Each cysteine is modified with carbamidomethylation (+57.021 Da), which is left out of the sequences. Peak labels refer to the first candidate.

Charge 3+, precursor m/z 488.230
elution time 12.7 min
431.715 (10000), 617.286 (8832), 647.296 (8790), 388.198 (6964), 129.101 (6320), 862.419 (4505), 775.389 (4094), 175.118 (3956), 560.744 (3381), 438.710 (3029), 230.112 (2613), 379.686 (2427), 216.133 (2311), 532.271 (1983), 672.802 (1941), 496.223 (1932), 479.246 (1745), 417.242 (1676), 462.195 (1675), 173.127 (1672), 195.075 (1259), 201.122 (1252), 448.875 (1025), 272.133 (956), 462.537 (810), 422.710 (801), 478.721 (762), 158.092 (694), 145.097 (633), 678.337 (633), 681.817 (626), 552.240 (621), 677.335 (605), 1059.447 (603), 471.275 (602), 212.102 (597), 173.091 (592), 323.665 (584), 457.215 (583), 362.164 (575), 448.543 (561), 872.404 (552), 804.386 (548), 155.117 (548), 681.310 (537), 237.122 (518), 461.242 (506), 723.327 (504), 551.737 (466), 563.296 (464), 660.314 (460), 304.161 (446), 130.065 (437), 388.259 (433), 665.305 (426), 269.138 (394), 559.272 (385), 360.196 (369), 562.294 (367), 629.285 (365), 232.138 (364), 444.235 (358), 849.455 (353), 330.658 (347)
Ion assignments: [(158.092, "y1-NH3"), (175.118, "y1"), (212.102, "b2-H2O"), (230.112, "b2"), (272.133, "y2-H2O"), (323.665, "y5^2"), (438.710, "y7^2"), (496.223, "y8^2"), (551.737, "y9-H2O^2"), (552.240, "y9-H2O^2+i"), (560.744, "y9^2"), (617.286, "y10^2"), (672.802, "y11-NH3^2"), (681.310, "y11^2"), (681.817, "y11^2+i")]
Top hit: TQLEDTEAERDR
P(correct): 0.99
Also possible: none found
Chemical formula: C57H95N19O26
Share of listed intensity explained: 29%
Bond coverage: 7 of 11
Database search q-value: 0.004
Organism: Caenorhabditis elegans
Order taken from the database: T6-E7, A8-D11

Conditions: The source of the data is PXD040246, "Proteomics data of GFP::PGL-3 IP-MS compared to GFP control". Sample source (organism): Caenorhabditis elegans. Experimental condition: material: embryos; treatment: heat stress (26 °C); extract: GFP-Trap immunoprecipitation. For digestion, trypsin was used. Acquisition details: instrument Orbitrap Exploris 480, fragmentation HCD.